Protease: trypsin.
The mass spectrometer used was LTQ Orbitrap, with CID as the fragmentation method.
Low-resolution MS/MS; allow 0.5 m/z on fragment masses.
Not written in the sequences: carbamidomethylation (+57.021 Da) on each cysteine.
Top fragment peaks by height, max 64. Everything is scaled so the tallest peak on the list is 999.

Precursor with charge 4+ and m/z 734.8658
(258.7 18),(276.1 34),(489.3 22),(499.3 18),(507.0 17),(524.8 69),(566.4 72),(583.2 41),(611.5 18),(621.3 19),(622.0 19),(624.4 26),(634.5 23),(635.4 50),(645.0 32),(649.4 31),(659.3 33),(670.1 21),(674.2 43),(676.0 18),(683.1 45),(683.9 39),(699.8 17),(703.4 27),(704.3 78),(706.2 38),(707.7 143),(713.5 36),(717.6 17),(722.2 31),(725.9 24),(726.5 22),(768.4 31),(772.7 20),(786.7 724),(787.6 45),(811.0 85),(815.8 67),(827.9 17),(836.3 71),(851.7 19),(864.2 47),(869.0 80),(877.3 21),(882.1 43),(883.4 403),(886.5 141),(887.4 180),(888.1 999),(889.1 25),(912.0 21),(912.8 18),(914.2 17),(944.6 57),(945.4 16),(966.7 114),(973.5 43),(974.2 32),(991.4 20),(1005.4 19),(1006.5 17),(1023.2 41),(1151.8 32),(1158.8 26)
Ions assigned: no ion series assigned
Suggested sequence: unknown